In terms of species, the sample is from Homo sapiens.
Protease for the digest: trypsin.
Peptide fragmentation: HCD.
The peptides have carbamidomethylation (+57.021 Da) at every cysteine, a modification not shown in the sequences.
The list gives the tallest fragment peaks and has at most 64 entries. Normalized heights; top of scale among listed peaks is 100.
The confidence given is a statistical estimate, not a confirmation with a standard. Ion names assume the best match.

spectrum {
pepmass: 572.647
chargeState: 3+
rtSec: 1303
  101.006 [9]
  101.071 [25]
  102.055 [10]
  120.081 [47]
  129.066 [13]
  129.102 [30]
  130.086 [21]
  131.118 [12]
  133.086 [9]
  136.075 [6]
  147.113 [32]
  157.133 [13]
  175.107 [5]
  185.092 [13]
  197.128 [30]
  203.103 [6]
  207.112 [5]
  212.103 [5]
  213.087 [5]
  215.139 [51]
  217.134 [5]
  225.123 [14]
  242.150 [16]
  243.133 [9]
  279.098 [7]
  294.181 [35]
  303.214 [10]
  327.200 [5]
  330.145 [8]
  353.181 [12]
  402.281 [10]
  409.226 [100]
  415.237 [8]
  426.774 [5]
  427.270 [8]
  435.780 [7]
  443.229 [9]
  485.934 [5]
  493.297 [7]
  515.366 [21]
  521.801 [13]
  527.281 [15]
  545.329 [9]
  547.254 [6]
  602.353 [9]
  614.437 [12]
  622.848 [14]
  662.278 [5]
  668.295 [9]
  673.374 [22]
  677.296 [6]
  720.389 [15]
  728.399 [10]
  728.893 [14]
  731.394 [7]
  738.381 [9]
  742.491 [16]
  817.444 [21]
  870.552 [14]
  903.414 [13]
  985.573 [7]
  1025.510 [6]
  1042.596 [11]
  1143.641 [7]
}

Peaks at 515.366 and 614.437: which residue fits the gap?
Gap 99.071: valine (V), residue mass 99.068.

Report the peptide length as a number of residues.
A total of 15 residues.

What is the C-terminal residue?
K, lysine.

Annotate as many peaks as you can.
101.071 = imm Q, 102.055 = a1, 129.102 = y1-18, 130.086 = y1-17, 147.113 = y1, 215.139 = a2, 225.123 = b2-18, 243.133 = b2, 303.214 = y2, 353.181 = b3-18, 402.281 = y3, 427.270 = y7-17^2+, 435.780 = y7^2+, 493.297 = y8^2+, 515.366 = y4, 521.801 = y9^2+, 614.437 = y5, 622.848 = y11^2+, 673.374 = y12^2+, 728.399 = y13-18^2+, 728.893 = y13-17^2+, 742.491 = y6, 870.552 = y7, 985.573 = y8, 1042.596 = y9, 1143.641 = y10

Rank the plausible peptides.
#1 EIQTTTGN(+0.98)QQVLVRK (prob. 98%)

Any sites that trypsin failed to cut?
Cleavage was missed after R14, for a total of 1.